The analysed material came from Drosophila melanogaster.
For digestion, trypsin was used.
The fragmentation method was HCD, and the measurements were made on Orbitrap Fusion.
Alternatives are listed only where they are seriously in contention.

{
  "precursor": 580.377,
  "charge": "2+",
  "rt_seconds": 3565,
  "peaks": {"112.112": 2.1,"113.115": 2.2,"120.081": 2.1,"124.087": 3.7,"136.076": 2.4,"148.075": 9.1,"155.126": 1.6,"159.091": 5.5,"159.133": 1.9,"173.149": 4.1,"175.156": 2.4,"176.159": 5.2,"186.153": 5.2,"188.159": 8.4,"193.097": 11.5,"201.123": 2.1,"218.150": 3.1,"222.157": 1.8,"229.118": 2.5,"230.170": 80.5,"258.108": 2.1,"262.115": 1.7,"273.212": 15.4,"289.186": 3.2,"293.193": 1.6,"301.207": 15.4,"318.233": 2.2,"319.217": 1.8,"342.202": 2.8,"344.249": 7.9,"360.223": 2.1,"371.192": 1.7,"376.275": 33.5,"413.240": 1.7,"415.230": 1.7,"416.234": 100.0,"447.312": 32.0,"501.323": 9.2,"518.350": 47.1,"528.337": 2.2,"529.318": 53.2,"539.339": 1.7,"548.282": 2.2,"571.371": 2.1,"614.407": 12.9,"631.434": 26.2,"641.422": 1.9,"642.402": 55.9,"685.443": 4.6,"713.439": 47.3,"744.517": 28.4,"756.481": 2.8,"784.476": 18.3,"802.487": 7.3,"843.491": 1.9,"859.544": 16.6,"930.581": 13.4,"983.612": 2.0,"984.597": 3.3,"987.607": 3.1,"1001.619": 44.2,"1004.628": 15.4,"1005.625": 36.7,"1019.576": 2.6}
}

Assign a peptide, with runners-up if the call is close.
(tmt)-ADLLAAK(tmt) 0.90; alternatively (tmt)-ADILAAK(tmt) 0.10

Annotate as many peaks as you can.
376.275 is y1 | 447.312 is y2 | 518.350 is y3 | 631.434 is y4 | 744.517 is y5 | 859.544 is y6 | 301.207 is b1 | 416.234 is b2 | 529.318 is b3 | 642.402 is b4 | 713.439 is b5 | 784.476 is b6 | 614.407 is y4-NH3 | 273.212 is a1 | 501.323 is a3 | 685.443 is a5 | 756.481 is a6 | 571.371 is precursor-H2O²⁺ | 201.123 is internal DL-CO | 229.118 is internal DL | 342.202 is internal DLL | 413.240 is internal DLLA | 230.170 is cleaved tag

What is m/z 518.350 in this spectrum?
m/z 518.350 is labelled y3, which refers to the last 3 residues (AAK), charge 1+.

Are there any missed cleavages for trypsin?
There are none.

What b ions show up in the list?
b1, b2, b3, b4, b5 and b6.

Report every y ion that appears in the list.
y1, y2, y3, y4, y5 and y6.